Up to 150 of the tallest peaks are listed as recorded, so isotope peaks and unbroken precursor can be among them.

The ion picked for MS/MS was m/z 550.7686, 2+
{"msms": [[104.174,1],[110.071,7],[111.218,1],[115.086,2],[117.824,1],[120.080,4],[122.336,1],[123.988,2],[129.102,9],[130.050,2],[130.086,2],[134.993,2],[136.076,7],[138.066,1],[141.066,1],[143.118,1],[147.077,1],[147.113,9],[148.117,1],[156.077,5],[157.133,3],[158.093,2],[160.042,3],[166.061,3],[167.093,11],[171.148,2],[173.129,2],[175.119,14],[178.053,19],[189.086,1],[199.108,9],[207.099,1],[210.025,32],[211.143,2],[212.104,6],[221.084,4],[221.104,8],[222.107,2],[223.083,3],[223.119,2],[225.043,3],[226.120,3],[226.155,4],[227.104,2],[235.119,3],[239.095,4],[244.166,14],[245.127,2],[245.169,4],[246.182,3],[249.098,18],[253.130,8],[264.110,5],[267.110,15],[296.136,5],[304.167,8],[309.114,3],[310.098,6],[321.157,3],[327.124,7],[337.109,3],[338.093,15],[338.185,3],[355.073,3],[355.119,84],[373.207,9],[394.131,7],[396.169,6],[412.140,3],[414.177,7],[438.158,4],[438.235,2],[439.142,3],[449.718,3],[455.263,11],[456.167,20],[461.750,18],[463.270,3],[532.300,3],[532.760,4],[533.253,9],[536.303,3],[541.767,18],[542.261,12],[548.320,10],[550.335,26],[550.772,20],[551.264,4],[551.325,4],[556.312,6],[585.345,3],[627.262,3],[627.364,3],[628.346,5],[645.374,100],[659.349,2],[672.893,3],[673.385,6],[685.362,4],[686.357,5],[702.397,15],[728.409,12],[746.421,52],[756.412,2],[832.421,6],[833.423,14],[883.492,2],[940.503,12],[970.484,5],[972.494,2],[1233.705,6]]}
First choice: C(+57.02)H(+57.02)TPPLYR
Certainty: fair
Could also be: (+57.02)-C(+57.02)HTPPLYR [speculative]
Localization is not certain.
Source protein: Large ribosomal subunit protein eL20 (Rpl18a, P62717) | Location: 22-29 | Precursor neutral mass: 1099.523 Da
Annotated peaks, taking the likeliest candidate: immonium H = 110.071 | immonium Y = 136.076 | y1-NH3 = 158.093 | y1 = 175.119 | internal-TP = 199.108 | internal-PL = 211.143 | internal-H(+57.02)T = 296.136 | y2-NH3 = 321.157 | a2 = 327.124 | b2-H2O = 337.109 | y2 = 338.185 | b2 = 355.119 | b3-H2O = 438.158 | b3 = 456.167 | y7-H2O^2 = 461.750 | p-H2O^2 = 541.767 | p-NH3^2 = 542.261 | y4 = 548.320 | p^2 = 550.772 | y5-NH3 = 628.346 | y5 = 645.374 | y6-H2O = 728.409 | y6 = 746.421 | y7 = 940.503

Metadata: The biological source of the sample is Mus musculus. Mouse spermatogonial stem cells were differentiated in vitro for 48 h by co-culture with testicular somatic cells, and lysates were used for pull-down with biotinylated histone H3 peptides. Unmodified H3, H3K9me2 and H3S10ph peptide baits (three replicates each) were compared to identify modification-specific binding proteins. Sample conditions: strain: EGFP-SSC cell line; material: spermatogonial stem cell lysate; time: 48 h differentiation co-culture; extract: biotin-streptavidin peptide pull-down, on-bead digest. Digested with trypsin. Run on Orbitrap Fusion Lumos. Where isotope peaks gave a fragment's charge, it was converted to its singly charged m/z.